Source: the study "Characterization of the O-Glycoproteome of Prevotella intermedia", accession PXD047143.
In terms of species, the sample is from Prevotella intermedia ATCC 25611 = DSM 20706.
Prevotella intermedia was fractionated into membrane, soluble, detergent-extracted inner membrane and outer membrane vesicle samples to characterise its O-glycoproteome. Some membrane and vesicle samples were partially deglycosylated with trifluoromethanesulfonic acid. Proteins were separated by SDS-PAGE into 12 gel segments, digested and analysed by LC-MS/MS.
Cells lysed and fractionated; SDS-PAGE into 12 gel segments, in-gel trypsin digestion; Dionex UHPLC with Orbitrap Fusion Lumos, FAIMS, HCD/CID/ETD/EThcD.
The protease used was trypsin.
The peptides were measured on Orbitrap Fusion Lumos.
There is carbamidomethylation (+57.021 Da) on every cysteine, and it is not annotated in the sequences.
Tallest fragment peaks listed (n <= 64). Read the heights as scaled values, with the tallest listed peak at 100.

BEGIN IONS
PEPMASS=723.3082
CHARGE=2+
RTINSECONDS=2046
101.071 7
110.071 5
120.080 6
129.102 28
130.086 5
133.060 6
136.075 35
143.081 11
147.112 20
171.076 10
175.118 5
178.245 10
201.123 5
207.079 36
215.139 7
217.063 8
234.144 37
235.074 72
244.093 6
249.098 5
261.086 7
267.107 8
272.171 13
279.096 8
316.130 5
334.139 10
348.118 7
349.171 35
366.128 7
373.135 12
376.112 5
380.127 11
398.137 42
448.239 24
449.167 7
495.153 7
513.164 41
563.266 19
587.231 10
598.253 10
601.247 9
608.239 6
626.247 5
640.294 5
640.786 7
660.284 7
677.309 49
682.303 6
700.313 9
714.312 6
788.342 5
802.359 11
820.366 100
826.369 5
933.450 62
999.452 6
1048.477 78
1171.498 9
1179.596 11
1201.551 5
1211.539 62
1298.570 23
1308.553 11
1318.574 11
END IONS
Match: M(ox)SYDIE(me)NDVDSK (very likely, 90%)
PTMs: oxidation on M1 and methylation on E6
Formula: C59H92N14O26S
Calculated monoisotopic mass: 1444.6028 Da
Cleavages seen: 11 of 11
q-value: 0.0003
Neutral mass: 1444.602 Da
Peaks accounted for:
- y1-H2O, 129.10
- y1-NH3, 130.09
- imm. Y, 136.08
- y1, 147.11
- b2-CH4SO, 171.08
- a2, 207.08
- b2-H2O, 217.06
- y2, 234.14
- b2, 235.07
- int(YD), 279.10
- b3-CH4SO, 334.14
- int(SYD-H2O), 348.12
- y3, 349.17
- int(SYD), 366.13
- int(E(me)ND), 373.14
- b3-H2O, 380.13
- b3, 398.14
- y4, 448.24
- b4-CH4SO, 449.17
- b4-H2O, 495.15
- b4, 513.16
- y5, 563.27
- a5, 598.25
- b5-H2O, 608.24
- b5, 626.25
- y11-H2O(2+), 640.79
- y6-NH3, 660.28
- y6, 677.31
- y7-H2O, 802.36
- y7, 820.37
- y8, 933.45
- y9, 1048.48
- y10, 1211.54
- y11, 1298.57